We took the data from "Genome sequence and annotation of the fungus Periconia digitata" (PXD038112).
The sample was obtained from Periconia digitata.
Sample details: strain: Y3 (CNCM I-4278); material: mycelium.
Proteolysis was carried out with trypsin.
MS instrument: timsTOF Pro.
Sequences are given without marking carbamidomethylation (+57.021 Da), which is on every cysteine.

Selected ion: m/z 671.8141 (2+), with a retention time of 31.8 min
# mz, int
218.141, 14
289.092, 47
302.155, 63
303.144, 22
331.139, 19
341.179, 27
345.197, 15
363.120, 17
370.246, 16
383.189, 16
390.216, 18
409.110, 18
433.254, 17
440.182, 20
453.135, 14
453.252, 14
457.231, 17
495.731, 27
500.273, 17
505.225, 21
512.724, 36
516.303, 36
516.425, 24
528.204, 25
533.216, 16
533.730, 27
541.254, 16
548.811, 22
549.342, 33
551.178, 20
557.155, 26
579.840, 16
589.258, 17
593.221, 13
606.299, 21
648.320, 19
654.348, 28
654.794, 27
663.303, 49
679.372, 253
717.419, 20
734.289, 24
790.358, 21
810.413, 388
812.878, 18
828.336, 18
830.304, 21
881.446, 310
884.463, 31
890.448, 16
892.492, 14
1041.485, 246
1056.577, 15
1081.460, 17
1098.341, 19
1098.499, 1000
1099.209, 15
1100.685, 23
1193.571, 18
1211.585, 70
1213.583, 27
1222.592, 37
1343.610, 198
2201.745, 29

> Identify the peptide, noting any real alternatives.
MIGCAMYELVR
Estimated probability: 99%

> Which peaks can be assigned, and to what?
b3 (302.155); int. IGC (331.139); y3-NH3 (370.246); a5 (505.225); y8-NH3²⁺ (512.724); y4 (516.303); b5 (533.216); y10²⁺ (606.299); precursor-NH3²⁺ (663.303); y5 (679.372); y6 (810.413); y7 (881.446); y8 (1041.485); y9-NH3 (1081.460); y9 (1098.499); y10-H2O (1193.571); y10 (1211.585)

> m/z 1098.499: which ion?
You are looking at y9 at m/z 1098.499, which corresponds to the last 9 residues (GCAMYELVR), charge 1+.

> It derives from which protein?
V-type proton ATPase catalytic subunit A (PDIGIT_LOCUS2931, A0A9W4XRC1), residues 121 to 131.